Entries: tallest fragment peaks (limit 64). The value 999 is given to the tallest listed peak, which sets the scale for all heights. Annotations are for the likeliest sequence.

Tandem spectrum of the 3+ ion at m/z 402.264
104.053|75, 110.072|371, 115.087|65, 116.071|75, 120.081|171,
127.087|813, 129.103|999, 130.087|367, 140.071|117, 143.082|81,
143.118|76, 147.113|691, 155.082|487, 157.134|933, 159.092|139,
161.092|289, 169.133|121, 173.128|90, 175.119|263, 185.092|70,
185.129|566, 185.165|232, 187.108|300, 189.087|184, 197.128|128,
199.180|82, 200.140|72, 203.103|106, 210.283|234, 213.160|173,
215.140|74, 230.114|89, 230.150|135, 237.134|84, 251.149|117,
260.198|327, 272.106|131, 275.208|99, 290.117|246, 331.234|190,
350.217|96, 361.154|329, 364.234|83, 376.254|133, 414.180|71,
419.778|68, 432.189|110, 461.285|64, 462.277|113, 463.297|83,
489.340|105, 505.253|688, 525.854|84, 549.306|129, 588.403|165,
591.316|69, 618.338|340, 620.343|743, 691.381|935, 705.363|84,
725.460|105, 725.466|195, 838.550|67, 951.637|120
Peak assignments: 147.11 (y1 +K), 275.21 (y2 +K), 376.25 (y3 +T), 489.34 (y4 +I), 588.40 (y5 +V), 725.47 (y6 +H), 838.55 (y7 +L), 419.78 (y7 2+), 951.64 (y8 +L), 525.85 (y9 2+ +V), 155.08 (b2 +GP), 129.10 (y1-H2O), 130.09 (y1-NH3), 127.09 (a2), 350.22 (internal LHV), 364.23 (internal LLH), 110.07 (Imm-H)
Top candidate: GPVLLHVITKK, 99%
PTMs: none | Formula: C57H101N15O13 | Share of listed intensity explained: 33% | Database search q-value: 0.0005 | Order not fixed by the main ion series: G1-P2

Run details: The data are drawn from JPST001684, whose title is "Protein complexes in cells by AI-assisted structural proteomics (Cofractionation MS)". The sample derives from Bacillus subtilis subsp. subtilis str. 168. Recorded for this sample: strain: 168. Protein cleavage by trypsin. Recorded on Q Exactive.